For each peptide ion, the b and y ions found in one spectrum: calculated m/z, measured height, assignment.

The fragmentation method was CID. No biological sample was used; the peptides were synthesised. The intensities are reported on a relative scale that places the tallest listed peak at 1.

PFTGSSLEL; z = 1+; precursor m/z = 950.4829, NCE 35
346.176 (0.09) b3
374.229 (0.01) y3
403.198 (0.07) b4
461.261 (0.01) y4
490.230 (0.19) b5
548.293 (0.02) y5
577.262 (0.08) b6
605.314 (0.03) y6
690.346 (0.25) b7
706.362 (0.24) y7
819.388 (1.00) b8
853.430 (0.04) y8

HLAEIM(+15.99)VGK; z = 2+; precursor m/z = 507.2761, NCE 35
147.113 (0.01) y1
204.134 (0.04) y2
226.119 (0.01) b4^2+
251.150 (0.60) b2
282.165 (0.01) y5^2+
303.203 (0.05) y3
322.187 (0.03) b3
346.686 (0.01) y6^2+
356.178 (0.03) b6^2+
382.205 (0.01) y7^2+
405.713 (0.01) b7^2+
434.223 (0.01) b8^2+
438.747 (0.01) y8^2+
450.238 (0.03) y4
451.230 (0.06) b4
563.322 (0.10) y5
564.314 (0.06) b5
692.365 (0.12) y6
711.349 (0.08) b6
763.402 (1.00) y7
810.418 (0.08) b7
867.439 (0.06) b8
876.486 (0.20) y8

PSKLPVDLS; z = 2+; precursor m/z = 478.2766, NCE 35
185.092 (0.03) b2
219.134 (0.06) y2
311.700 (0.03) b6^2+
313.187 (0.05) b3
334.161 (0.02) y3
369.213 (0.20) b7^2+
425.755 (1.00) b8^2+
429.750 (0.01) y8^2+
433.229 (0.01) y4
523.324 (0.01) b5
530.282 (0.14) y5
622.392 (0.10) b6
643.366 (0.03) y6
737.419 (0.13) b7
771.461 (0.05) y7
850.503 (0.02) b8
858.493 (0.07) y8

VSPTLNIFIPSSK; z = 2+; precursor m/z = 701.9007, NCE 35
234.145 (0.01) y2
284.160 (0.01) b3
321.177 (0.01) y3
385.208 (0.01) b4
396.237 (0.01) y7^2+
418.230 (0.23) y4
453.258 (0.01) y8^2+
498.292 (0.03) b5
509.800 (0.01) y9^2+
531.314 (0.05) y5
560.324 (0.01) y10^2+
608.850 (1.00) y11^2+
612.335 (0.01) b6
652.366 (0.02) y12^2+
678.382 (0.10) y6
725.419 (0.01) b7
791.466 (0.03) y7
872.488 (0.03) b8
905.509 (0.14) y8
985.572 (0.14) b9
1018.593 (0.04) y9
1082.625 (0.01) b10
1119.641 (0.01) y10
1169.656 (0.01) b11
1216.694 (0.04) y11
1256.688 (0.01) b12
1303.726 (0.01) y12